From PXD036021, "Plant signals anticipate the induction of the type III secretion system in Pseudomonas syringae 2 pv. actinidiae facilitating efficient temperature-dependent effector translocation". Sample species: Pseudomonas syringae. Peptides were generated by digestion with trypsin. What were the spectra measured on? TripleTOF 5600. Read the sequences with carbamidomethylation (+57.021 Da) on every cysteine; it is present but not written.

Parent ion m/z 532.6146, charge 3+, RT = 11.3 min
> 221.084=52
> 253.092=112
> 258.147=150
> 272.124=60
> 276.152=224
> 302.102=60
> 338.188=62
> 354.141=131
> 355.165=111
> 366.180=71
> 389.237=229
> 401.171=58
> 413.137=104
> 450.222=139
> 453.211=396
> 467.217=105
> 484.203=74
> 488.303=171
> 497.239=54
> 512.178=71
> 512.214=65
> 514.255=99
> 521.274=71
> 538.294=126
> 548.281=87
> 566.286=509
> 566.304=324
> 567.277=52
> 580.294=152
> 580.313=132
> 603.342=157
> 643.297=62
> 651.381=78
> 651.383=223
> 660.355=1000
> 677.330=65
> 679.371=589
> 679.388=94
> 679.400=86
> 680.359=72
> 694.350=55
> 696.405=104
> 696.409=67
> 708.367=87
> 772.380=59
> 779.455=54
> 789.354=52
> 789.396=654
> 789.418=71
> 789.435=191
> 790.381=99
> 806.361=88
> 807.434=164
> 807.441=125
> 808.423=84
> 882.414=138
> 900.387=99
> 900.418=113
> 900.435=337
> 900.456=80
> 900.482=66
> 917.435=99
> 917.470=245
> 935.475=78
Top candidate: VTHDLLQEGDVIEK [0.98]
PTMs: none
Precursor error: +1.1 ppm
Bonds covered: 10 of 13
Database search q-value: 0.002
Interpreted peaks: {"internal HD": 253.09, "y2-H2O": 258.15, "internal GDV": 272.12, "y2": 276.15, "b3": 338.19, "internal THD": 354.14, "y3": 389.24, "y8-H2O^2": 450.22, "b4": 453.21, "y4": 488.30, "a5": 538.29, "b5-H2O": 548.28, "b5": 566.29, "y5": 603.34, "a6": 651.38, "y6": 660.36, "b6": 679.37, "y7-NH3": 772.38, "y7": 789.40, "b7-H2O": 789.42, "b7": 807.43, "y8-NH3": 900.44, "y8": 917.47}